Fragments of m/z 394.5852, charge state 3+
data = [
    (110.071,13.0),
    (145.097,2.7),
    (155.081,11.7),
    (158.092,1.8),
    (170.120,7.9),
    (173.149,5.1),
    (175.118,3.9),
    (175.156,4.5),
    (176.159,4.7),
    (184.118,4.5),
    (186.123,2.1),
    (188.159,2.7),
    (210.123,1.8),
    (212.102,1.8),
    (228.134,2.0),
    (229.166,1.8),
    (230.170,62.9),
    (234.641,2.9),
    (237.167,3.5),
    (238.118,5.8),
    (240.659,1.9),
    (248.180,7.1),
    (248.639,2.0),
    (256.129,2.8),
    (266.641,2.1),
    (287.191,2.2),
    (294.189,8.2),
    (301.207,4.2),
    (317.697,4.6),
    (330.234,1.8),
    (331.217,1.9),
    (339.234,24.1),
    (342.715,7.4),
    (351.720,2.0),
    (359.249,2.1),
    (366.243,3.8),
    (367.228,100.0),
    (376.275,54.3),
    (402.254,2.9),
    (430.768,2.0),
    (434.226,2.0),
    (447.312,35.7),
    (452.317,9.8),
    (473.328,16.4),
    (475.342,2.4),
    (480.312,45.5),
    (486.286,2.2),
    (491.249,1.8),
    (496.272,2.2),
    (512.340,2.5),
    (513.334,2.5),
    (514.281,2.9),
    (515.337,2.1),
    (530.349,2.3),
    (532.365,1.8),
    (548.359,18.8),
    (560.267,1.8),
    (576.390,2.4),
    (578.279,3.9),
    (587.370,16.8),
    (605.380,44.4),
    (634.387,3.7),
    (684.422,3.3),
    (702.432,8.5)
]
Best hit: [TMT6plex]-HLPGTAK[TMT6plex]
Chance of being right: 0.99
Calculated monoisotopic mass: 1180.7334 Da
Backbone bonds with an ion: 6 of 6
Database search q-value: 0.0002
Precursor neutral mass: 1180.734 Da
Assigned peaks:
110.071 imm(H)
155.081 internal PG
184.118 b1(2+)
230.170 intact tag
238.118 internal PGT-H2O
240.659 b2(2+)
256.129 internal PGT
294.189 y4-H2O(2+)
317.697 b4(2+)
339.234 a1
342.715 y5-H2O(2+)
351.720 y5(2+)
359.249 y1-NH3
367.228 b1
376.275 y1
447.312 y2
452.317 a2
480.312 b2
530.349 y3-H2O
548.359 y3
587.370 y4-H2O
605.380 y4
634.387 b4
684.422 y5-H2O
702.432 y5

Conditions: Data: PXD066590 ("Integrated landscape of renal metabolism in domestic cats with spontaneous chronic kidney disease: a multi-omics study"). Sample from Felis catus. Sample details: material: kidney cortex. Proteins were digested with trypsin. Instrument: Orbitrap Fusion Lumos.